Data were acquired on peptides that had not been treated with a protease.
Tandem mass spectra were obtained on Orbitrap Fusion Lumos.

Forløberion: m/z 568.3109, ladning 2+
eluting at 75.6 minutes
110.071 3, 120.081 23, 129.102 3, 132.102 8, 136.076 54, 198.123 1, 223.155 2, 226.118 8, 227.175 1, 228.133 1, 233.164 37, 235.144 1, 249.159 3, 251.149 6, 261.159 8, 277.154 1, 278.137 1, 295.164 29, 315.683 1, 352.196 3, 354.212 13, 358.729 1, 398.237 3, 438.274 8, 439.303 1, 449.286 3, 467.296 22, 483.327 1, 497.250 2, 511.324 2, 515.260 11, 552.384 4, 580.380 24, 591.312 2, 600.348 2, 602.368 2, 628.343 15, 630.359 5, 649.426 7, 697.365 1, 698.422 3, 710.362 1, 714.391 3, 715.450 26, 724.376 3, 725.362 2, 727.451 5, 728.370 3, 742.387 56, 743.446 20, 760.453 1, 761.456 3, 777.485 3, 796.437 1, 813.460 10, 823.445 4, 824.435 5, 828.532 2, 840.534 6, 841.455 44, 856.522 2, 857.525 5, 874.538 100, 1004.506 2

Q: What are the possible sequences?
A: {"HLTYLNVYL": "confident"}

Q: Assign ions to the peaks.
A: 110.071 = imm H, 132.102 = y1, 136.076 = imm Y, 223.155 = a2, 251.149 = b2, 277.154 = y2-H2O, 295.164 = y2, 352.196 = b3, 497.250 = b4-H2O, 515.260 = b4, 600.348 = a5, 628.343 = b5, 714.391 = a6, 724.376 = b6-H2O, 725.362 = b6-NH3, 742.387 = b6, 813.460 = a7, 823.445 = b7-H2O, 824.435 = b7-NH3, 841.455 = b7

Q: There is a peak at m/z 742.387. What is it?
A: m/z 742.387 is identified as b6, representing the first 6 residues (HLTYLN), charge 1+.